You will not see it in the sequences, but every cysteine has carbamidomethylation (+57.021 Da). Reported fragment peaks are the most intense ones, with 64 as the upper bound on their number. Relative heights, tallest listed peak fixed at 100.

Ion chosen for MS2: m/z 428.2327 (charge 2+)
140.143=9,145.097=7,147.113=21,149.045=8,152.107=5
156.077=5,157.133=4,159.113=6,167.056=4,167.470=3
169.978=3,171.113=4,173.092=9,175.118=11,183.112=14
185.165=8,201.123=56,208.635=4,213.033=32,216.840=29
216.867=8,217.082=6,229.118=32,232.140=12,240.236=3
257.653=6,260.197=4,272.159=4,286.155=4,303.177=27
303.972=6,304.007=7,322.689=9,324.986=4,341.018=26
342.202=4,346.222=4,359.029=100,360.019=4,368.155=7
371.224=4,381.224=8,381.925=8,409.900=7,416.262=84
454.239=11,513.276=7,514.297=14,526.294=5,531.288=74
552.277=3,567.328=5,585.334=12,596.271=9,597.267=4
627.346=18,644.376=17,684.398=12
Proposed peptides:
1) DLTHELK (fairly high, 85%)
2) none of these (very low, 15%)
Modifications: none | Matched intensity: 18% | Bonds covered: 4 of 6 | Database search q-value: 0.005 | Protein: Protein bassoon isoform X1 (bsna, A0AC58GCG4) | Position in protein: 3025-3031 | Taxon: Danio rerio
Peak labels: 147.113: y1 | 260.197: y2 | 526.294: y4 | 627.346: y5 | 229.118: b2 | 596.271: b5 | 201.123: a2

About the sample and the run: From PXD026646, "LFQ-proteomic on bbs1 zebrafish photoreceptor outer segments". Sample: Danio rerio. Conditions of this sample: material: photoreceptor outer segments (retina); genotype: wild type sibling; time: adult, 5 months; extract: sucrose gradient enriched outer segments. Protease for the digest: trypsin. The fragmentation method was HCD, and the measurements were made on Q Exactive HF.